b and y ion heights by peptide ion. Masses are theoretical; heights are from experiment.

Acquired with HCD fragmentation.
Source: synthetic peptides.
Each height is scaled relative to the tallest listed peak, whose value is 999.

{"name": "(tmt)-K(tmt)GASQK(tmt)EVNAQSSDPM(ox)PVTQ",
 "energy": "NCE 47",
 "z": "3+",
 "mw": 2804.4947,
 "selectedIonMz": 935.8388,
 "data": {"147.076": [559, "y1"], "248.124": [999, "y2"], "347.193": [20, "y3"], "444.245": [180, "y4"], "465.792": [30, "b5²⁺"], "587.428": [290, "b1"], "708.943": [519, "b7²⁺"], "715.487": [100, "b3"], "758.477": [170, "b8²⁺"], "802.519": [100, "b4"], "815.498": [549, "b9²⁺"], "851.017": [190, "b10²⁺"], "915.046": [150, "b11²⁺"], "930.577": [110, "b5"], "958.562": [60, "b12²⁺"], "1002.078": [50, "b13²⁺"], "1059.592": [160, "b14²⁺"]}}

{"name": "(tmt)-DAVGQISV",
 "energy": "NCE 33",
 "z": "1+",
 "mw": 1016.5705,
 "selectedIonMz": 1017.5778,
 "data": {"205.118": [10, "y2"], "345.197": [270, "b1"], "416.234": [529, "b2"], "515.303": [579, "b3"], "572.324": [300, "b4"], "673.388": [20, "y7"], "700.383": [999, "b5"], "813.467": [390, "b6"], "900.499": [160, "b7"]}}

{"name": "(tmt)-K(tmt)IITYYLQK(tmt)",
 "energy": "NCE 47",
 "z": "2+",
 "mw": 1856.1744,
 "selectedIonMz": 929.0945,
 "data": {"376.276": [320, "y1"], "457.826": [100, "b4²⁺"], "504.334": [130, "y2"], "539.357": [30, "b5²⁺"], "587.428": [999, "b1"], "617.418": [80, "y3"], "700.512": [330, "b2"], "780.482": [40, "y4"], "813.596": [140, "b3"], "914.644": [100, "b4"], "943.545": [20, "y5"], "1077.707": [60, "b5"], "1240.771": [20, "b6"]}}